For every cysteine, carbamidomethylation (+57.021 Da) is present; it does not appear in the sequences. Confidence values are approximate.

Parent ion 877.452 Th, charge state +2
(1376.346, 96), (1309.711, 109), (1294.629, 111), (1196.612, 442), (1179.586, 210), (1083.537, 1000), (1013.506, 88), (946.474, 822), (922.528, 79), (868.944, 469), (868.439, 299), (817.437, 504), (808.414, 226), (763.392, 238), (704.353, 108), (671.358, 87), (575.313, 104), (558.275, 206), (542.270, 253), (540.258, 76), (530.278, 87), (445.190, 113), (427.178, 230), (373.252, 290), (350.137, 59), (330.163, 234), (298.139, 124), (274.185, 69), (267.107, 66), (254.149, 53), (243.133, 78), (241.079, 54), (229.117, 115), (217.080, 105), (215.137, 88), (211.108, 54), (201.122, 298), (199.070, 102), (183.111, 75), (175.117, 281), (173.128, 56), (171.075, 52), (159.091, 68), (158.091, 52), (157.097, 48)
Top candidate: EVSELLHELESDVVR, 0.99
Theoretical neutral mass: 1752.8894 Da
Explained intensity: 90%
Neutral mass: 1752.889 Da
Order not fixed by the main ion series: E1-V2, S3-E4, S11-D12
Fragment matches: 175.117 (y1); 274.185 (y2); 373.252 (y3); 575.313 (y5); 704.353 (y6); 817.437 (y7); 946.474 (y8); 1083.537 (y9); 542.270 (y9^2+); 1196.612 (y10); 1309.711 (y11); 763.392 (y13^2+); 229.117 (b2); 445.190 (b4); 558.275 (b5); 671.358 (b6); 808.414 (b7); 1179.586 (b10); 158.091 (y1-NH3); 211.108 (b2-H2O); 298.139 (b3-H2O); 427.178 (b4-H2O); 540.258 (b5-H2O); 201.122 (a2); 530.278 (a5); 868.439 (precursor-H2O^2+); 868.944 (precursor-NH3^2+); 199.070 (int(SE-H2O)); 215.137 (int(EL-CO)); 217.080 (int(SE)); 243.133 (int(EL)); 267.107 (int(HE)); 330.163 (int(SEL))

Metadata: Digestion: trypsin. Instrument used: Q Exactive.